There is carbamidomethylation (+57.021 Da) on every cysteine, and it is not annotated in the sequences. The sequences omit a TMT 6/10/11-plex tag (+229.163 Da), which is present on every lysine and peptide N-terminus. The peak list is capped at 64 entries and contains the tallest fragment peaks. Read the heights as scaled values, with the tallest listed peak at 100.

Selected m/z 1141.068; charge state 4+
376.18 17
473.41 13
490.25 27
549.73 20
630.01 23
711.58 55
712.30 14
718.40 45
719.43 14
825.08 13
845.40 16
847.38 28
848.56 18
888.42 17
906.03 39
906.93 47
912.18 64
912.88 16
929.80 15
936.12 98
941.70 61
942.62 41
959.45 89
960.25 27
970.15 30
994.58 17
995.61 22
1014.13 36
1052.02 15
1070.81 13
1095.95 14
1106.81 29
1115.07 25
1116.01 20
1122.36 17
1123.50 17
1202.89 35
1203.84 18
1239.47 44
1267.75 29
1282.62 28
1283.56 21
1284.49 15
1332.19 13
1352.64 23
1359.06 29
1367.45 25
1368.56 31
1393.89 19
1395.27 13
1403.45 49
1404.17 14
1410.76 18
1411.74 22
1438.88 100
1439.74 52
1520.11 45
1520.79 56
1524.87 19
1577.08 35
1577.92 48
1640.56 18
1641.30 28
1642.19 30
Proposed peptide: KSPLTICYPEYAGSNTYEEAAAYIQCQFEDLNK
Certainty: 0.99
Competing matches: -
Modified residues: only the fixed ones
Formula: C195[13C]12H313N44[15N]3O64S2
Calculated mass: 4560.2438 Da
Cleavages seen: 16 of 32
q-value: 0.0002
Organism: Homo sapiens
Observed mass: 4560.243 Da
Order not shown by the fragments: K1-I6, P9-Y11, S14-Y17, E18-Y23, D30-L31
Annotated peaks: 376.18 -> y1, 490.25 -> y2, 549.73 -> b6(2+), 630.01 -> b7(2+), 711.58 -> b8(2+), 718.40 -> y4, 719.43 -> y4 isotope, 847.38 -> y5, 848.56 -> y5 isotope, 906.03 -> b11(2+), 941.70 -> b12(2+), 970.15 -> b13(2+), 994.58 -> y6, 1122.36 -> y7, 1202.89 -> b17(2+), 1282.62 -> y8, 1283.56 -> y8 isotope, 1393.89 -> b21-H2O(2+) or a8, 1410.76 -> y9, 1520.11 -> b23(2+), 1640.56 -> b25(2+)

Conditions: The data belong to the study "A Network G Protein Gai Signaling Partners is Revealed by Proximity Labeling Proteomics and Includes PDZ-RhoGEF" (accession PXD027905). The biological material was derived from Homo sapiens. Proteolysis: trypsin. Acquisition: CID on Orbitrap Fusion. Fragments were measured at unit resolution, so match them within 0.5 m/z.